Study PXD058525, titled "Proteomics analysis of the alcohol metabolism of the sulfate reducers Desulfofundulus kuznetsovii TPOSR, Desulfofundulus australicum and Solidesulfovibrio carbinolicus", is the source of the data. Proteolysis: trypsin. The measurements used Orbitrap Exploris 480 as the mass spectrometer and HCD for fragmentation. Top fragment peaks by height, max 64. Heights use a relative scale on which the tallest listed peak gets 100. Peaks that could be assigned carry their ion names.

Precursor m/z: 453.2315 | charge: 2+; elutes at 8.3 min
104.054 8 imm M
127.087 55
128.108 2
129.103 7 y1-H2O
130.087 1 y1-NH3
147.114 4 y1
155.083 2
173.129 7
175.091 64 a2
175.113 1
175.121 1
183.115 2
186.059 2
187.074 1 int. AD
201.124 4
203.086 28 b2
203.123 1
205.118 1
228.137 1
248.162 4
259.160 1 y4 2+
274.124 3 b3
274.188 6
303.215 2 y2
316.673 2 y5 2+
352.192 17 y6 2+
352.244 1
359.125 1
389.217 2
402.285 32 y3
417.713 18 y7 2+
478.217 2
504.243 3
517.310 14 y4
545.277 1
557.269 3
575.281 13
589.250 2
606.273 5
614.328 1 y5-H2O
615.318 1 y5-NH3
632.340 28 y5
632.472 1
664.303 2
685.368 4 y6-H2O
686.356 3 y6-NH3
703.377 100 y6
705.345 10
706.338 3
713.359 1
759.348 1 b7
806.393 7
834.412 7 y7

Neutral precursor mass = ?
It comes to 904.448 Da, via (m/z − 1.00728) × 2.

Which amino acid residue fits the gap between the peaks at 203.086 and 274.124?
Delta = 71.038; match: alanine (A) (residue mass 71.037).

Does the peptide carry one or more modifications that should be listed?
No modifications to list.

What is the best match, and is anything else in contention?
AMADDVRK
P(correct): 0.99